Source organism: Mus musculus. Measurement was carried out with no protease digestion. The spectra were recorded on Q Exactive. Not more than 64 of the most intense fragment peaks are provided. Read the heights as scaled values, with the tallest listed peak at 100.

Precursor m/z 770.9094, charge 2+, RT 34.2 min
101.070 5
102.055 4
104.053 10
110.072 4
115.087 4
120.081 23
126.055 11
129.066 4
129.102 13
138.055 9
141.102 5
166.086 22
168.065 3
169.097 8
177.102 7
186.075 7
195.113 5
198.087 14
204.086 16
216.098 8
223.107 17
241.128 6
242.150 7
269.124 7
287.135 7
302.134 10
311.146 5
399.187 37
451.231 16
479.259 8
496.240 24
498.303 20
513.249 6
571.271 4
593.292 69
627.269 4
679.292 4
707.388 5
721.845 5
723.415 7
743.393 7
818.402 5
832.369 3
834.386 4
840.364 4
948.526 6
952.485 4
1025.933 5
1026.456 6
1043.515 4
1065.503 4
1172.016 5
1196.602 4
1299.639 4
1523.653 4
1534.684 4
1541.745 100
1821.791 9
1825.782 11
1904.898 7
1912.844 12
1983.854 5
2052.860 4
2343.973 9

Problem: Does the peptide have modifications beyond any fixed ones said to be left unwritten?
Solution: Modifications to report: none.

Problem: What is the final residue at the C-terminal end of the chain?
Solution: Glycine (G).

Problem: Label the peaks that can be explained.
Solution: [(101.07, "immonium Q"), (102.06, "immonium E"), (242.15, "b2"), (302.13, "y3"), (399.19, "y4"), (451.23, "internal QPQP"), (496.24, "y5"), (498.30, "b4"), (593.29, "y6"), (723.42, "b6"), (818.40, "y8"), (948.53, "b8"), (1043.52, "y10")]

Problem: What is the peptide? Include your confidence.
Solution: LQKQPQPQPPPPEG
Conf.: 99%
Other contenders: -